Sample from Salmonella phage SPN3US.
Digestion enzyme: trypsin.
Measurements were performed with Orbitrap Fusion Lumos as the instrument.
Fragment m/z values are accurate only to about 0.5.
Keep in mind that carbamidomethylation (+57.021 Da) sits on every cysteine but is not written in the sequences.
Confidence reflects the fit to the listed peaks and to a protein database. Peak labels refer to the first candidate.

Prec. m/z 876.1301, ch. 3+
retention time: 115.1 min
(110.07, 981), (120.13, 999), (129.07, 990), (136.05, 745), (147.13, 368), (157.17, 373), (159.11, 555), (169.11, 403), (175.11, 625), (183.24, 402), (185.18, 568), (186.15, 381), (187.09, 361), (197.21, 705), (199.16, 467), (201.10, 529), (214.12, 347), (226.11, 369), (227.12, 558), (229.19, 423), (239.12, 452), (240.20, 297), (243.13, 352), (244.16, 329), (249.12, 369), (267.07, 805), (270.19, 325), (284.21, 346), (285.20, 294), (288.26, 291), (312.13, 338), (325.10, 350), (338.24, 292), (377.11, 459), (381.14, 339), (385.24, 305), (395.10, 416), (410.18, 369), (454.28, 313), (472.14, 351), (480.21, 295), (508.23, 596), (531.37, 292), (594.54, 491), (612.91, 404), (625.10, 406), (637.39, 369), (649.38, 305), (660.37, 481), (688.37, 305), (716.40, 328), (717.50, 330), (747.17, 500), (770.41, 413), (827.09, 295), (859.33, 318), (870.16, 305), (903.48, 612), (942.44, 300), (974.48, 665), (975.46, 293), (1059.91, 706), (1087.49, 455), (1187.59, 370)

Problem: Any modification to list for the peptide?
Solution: No, none.

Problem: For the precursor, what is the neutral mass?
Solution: 2625.368 Da. Working: subtract the proton mass 1.00728 from the m/z, then multiply by 3.

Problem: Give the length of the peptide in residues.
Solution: The peptide has 23 residues.

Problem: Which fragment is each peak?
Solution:
175.11 y1 +R
288.26 y5(2+)
688.37 y6 +L
974.48 y9 +ASQ
1087.49 y10 +L
612.91 y11(2+) +H
1059.91 y19(2+)
267.07 b2 +HE
395.10 b3 +Q
508.23 b4 +L
637.39 b11(2+)
770.41 b13(2+) +EH
827.09 b14(2+) +L
249.12 b2-H2O
377.11 b3-H2O
239.12 a2
480.21 a4
903.48 y8 or b8
870.16 prec-H2O(3+)
110.07 imm(H)
159.11 imm(W)
975.46 y9+i

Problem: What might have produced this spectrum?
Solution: HEQLPQVAWLAEHLASQLEAISR
Estimated confidence: 0.98

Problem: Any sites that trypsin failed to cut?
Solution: Count: 0.